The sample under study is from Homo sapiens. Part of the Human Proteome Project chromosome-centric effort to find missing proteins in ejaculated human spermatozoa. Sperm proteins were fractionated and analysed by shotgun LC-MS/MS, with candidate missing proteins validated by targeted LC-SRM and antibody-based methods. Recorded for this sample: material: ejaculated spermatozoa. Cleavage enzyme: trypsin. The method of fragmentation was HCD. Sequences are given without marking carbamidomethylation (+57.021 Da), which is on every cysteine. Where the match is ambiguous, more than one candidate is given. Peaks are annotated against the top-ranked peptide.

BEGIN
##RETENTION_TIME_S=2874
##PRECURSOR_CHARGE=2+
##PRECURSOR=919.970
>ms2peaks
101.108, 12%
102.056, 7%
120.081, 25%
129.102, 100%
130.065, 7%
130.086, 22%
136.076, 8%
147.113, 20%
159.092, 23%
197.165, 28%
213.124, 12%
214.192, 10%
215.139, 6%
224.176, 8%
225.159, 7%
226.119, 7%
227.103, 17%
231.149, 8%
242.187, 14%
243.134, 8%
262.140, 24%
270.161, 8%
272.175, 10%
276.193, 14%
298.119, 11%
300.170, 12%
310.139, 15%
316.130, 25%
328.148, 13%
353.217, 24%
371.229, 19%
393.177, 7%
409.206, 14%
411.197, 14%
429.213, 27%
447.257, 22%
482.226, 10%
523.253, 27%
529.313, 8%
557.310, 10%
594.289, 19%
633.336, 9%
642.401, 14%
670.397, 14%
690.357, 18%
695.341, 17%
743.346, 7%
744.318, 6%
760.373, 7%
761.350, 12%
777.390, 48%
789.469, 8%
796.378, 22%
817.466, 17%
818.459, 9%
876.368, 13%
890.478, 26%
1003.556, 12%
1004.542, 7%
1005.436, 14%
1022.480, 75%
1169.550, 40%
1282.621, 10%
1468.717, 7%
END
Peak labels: 101.108 -> a1, 102.056 -> imm. E, 120.081 -> imm. F, 129.102 -> y1-H2O, 130.086 -> y1-NH3, 147.113 -> y1, 159.092 -> imm. W, 214.192 -> a2, 215.139 -> int(LE-CO), 224.176 -> b2-H2O, 225.159 -> b2-NH3, 227.103 -> int(PE), 242.187 -> b2, 243.134 -> int(LE), 262.140 -> y2, 272.175 -> int(WL-CO), 298.119 -> int(EW-H2O), 300.170 -> int(WL), 310.139 -> int(PET-H2O), 316.130 -> int(EW), 328.148 -> int(PET), 353.217 -> b3-H2O, 371.229 -> b3, 409.206 -> y3, 429.213 -> int(LEW), 523.253 -> y4, 529.313 -> a4, 557.310 -> b4, 594.289 -> y5, 642.401 -> a5, 670.397 -> b5, 695.341 -> y6, 789.469 -> a6, 796.378 -> y7, 817.466 -> b6, 1022.480 -> y9, 1169.550 -> y10, 1282.621 -> y11, 1468.717 -> y12
Candidates:
#1 KLEWLFPETTANFDK: 99%
Mods: none
Protein: Cilia- and flagella-associated protein 206 (CFAP206, Q8IYR0)
Taxon: Homo sapiens
Order taken from the database: K1-L2, P7-E8